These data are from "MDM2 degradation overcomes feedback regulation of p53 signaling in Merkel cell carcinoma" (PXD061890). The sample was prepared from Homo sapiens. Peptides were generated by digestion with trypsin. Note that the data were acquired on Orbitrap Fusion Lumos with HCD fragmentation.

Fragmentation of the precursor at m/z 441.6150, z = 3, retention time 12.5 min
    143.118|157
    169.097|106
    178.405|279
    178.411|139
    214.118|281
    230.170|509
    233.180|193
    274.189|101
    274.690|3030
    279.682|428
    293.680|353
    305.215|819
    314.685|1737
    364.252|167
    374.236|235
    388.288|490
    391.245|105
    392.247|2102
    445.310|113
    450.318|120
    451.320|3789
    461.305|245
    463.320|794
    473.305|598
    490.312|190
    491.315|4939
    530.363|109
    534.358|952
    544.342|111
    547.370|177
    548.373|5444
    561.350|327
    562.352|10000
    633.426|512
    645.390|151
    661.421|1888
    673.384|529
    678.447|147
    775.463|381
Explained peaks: 451.32 y1; 548.37 y2; 274.69 y2++; 392.25 b1; 491.32 b2; 562.35 b3; 661.42 b4; 775.46 b5; 530.36 y2-H2O; 645.39 y3-NH3; 473.31 b2-H2O; 544.34 b3-H2O; 364.25 a1; 463.32 a2; 534.36 a3; 633.43 a4; 214.12 int VN; 305.22 cleaved tag
Ranked matches:
1. (tmtpro)-SVAVNPK(tmtpro) (confidence 0.98)
Modifications: a TMTpro tag on the N-terminus and a TMTpro tag on K7
Elemental formula: C47[13C]14H105N11[15N]4O16
Monoisotopic mass: 1321.8215 Da
Protein: Structural maintenance of chromosomes protein 4 (SMC4, Q9NTJ3)
Protein's organism: Homo sapiens
Observed mass: 1321.823 Da
Order not fixed by the main ion series: none